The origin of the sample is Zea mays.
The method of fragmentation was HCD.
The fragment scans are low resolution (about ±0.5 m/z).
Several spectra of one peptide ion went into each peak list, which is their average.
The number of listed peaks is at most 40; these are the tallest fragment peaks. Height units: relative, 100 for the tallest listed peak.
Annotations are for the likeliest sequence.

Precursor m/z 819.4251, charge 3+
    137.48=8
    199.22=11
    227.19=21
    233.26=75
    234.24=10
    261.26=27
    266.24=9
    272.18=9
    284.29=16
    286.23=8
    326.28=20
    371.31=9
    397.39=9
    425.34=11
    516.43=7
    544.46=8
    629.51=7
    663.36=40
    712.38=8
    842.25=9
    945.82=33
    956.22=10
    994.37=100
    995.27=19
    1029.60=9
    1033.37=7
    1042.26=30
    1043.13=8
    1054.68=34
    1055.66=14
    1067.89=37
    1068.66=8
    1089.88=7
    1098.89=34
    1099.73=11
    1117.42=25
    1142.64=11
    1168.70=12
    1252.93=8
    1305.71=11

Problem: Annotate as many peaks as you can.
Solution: 199.22 = y(3)(2+), 233.26 = a(2), 261.26 = b(2), 266.24 = y(2)-H2O, 284.29 = y(2), 397.39 = y(3), 544.46 = y(4), 842.25 = y(14)(2+), 956.22 = y(16)(2+), 1033.37 = y(18)-H2O(2+), 1042.26 = y(18)(2+), 1054.68 = y(9), 1055.66 = y(9)+i, 1089.88 = y(19)-H2O(2+), 1098.89 = y(19)(2+), 1168.70 = y(10), 1305.71 = y(11)

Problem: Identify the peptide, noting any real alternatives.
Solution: FIIGDLDLTYHNPGIQDFIHK
Reliability: 99%

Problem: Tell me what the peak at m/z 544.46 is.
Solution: The ion y(4) accounts for m/z 544.46: the last 4 residues (FIHK), charge 1+.